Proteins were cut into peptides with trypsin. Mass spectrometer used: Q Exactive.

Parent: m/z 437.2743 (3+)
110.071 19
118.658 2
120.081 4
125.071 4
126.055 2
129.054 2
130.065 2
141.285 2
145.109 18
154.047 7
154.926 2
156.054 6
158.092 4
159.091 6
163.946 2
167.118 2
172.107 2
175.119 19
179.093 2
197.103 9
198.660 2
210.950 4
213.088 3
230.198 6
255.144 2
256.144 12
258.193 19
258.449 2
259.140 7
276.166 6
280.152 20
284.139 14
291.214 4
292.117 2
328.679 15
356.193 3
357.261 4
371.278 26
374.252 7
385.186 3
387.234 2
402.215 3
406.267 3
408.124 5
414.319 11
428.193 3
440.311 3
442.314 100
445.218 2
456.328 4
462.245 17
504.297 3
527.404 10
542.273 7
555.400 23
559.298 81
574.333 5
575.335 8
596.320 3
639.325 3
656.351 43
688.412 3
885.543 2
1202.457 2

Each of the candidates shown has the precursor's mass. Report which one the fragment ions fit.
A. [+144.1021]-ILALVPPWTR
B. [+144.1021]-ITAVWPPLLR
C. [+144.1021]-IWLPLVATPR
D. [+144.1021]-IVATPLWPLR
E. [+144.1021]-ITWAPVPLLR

[+144.1021]-ILALVPPWTR, candidate A.

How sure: 0.99
Fragment ions: 145.11 = tag ion, 158.09 = y1-NH3, 159.09 = immonium W, 175.12 = y1, 230.20 = a1, 256.14 = internal PW-CO, 258.19 = b1, 259.14 = y2-NH3, 276.17 = y2, 280.15 = y4++, 284.14 = internal PW, 328.68 = y5++, 371.28 = b2, 385.19 = internal PWT, 414.32 = a3, 442.31 = b3, 445.22 = y3-NH3, 462.25 = y3, 527.40 = a4, 542.27 = y4-NH3, 555.40 = b4, 559.30 = y4, 639.33 = y5-NH3, 656.35 = y5